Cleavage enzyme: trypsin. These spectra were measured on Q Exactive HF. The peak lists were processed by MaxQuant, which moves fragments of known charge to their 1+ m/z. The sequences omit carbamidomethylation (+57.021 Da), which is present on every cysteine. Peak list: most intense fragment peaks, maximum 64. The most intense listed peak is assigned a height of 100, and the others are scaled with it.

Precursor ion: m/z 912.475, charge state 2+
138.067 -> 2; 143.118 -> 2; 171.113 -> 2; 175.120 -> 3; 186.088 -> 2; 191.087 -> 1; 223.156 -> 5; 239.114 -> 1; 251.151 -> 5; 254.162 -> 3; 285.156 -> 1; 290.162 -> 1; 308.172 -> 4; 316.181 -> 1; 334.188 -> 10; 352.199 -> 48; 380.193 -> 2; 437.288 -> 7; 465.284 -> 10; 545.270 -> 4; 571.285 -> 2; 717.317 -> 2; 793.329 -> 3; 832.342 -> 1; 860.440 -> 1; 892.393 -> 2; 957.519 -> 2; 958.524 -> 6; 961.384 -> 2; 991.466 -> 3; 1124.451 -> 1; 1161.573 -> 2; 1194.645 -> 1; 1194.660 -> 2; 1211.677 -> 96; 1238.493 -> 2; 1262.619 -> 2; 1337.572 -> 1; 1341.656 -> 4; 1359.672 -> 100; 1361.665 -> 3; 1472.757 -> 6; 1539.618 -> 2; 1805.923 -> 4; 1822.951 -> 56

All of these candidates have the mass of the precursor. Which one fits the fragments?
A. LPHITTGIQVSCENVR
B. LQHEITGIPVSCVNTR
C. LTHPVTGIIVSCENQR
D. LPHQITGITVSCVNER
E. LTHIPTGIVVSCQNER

E = LTHIPTGIVVSCQNER.

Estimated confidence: 0.99
Interpreted peaks:
- y1 +R, 175.12
- y6, 793.33
- y7 +V, 892.39
- y8 +V, 991.47
- y10 +GI, 1161.57
- y11 +T, 1262.62
- y12 +P, 1359.67
- y13 +I, 1472.76
- b3 +LTH, 352.20
- b4 +I, 465.28
- y12-H2O, 1341.66
- b3-H2O, 334.19
- a4, 437.29
- internal GI-CO, 143.12
- internal GI, 171.11
- internal HI-CO, 223.16
- internal TH, 239.11
- internal HI, 251.15